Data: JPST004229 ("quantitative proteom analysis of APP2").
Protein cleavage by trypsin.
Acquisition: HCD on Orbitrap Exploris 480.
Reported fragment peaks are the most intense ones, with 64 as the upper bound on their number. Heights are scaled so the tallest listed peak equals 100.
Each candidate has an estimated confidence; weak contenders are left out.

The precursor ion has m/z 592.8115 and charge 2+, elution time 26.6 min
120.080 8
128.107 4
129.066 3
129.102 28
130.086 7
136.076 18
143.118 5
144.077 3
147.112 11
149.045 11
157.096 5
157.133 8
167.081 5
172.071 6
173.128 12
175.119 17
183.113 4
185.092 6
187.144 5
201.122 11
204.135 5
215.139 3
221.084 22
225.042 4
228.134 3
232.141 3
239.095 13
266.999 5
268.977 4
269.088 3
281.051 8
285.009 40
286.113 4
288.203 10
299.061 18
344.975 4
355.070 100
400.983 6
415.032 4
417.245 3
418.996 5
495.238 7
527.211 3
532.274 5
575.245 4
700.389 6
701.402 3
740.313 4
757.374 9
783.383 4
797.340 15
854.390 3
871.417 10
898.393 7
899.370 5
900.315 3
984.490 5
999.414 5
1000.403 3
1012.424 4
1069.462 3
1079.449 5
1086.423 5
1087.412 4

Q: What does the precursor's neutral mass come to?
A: Neutral mass = 2 × (m/z − 1.00728) = 1183.608 Da.

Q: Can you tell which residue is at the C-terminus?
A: Lysine, i.e. K.

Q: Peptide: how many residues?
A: Peptide length = 11 residues.

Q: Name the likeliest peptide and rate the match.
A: VTINYVSSSSK (confidence 0.99)

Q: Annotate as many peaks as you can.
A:
129.10,y1-H2O
130.09,y1-NH3
136.08,Y immonium
147.11,y1
173.13,a2
183.11,b2-H2O
201.12,b2
495.24,y5
757.37,y7
854.39,y8-NH3
871.42,y8
984.49,y9

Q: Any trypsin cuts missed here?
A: None were missed.

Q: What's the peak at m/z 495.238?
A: m/z 495.238 is labelled y5, which refers to the last 5 residues (SSSSK), charge 1+.